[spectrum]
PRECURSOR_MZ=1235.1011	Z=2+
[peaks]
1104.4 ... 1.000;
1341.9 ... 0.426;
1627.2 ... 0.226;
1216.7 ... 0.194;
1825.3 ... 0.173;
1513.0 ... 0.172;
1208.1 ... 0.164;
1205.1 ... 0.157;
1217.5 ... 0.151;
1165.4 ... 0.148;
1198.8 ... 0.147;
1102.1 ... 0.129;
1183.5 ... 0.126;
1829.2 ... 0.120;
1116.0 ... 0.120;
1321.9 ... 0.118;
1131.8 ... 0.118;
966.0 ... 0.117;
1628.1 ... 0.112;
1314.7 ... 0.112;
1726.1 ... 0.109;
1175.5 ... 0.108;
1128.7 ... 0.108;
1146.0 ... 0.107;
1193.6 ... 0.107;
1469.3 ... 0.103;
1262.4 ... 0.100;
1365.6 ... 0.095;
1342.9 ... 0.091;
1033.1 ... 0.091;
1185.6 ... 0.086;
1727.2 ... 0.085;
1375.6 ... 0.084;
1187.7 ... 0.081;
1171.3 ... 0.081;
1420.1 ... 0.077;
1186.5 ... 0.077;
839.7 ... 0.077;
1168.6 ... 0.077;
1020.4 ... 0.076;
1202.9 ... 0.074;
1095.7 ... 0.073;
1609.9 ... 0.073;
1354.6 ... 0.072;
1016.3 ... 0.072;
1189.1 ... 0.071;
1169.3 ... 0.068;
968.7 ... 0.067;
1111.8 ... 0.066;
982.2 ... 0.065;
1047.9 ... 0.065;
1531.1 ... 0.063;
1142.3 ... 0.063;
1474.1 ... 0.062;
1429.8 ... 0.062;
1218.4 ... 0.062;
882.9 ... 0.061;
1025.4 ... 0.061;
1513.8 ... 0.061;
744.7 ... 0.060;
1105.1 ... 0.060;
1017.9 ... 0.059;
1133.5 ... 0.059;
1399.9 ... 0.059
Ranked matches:
1. YVPWVVVNGNPLYEDYGDIEK (confidence 90%)
PTMs: none
Elemental formula: C116H165N25O35
Calculated monoisotopic mass: 2468.1900 Da
Explained intensity: 43%
Backbone bonds with an ion: 9 of 20
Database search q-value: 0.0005
Precursor neutral mass: 2468.188 Da
Fragment ions: 839.7 y7 | 968.7 y8 +E | 1131.8 y9 +Y | 1341.9 y11 +PL | 1513.0 y13 +GN | 1627.2 y14 +N | 1726.1 y15 +V | 1825.3 y16 +V | 1104.4 y19 2+ +PWV | 744.7 b6 | 1128.7 b10 | 1609.9 y14-NH3 | 1111.8 b10-NH3 | 1321.9 b12-NH3 | 1474.1 a13 | 1342.9 y11 M+1 | 1513.8 y13 M+1 | 1628.1 y14 M+1 | 1727.2 y15 M+1

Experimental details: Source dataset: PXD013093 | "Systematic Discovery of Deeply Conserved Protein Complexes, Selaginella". Sample from Selaginella moellendorffii. Enzyme: trypsin. MS instrument: Orbitrap Fusion Lumos. Expect fragment mass errors of up to 0.5 m/z.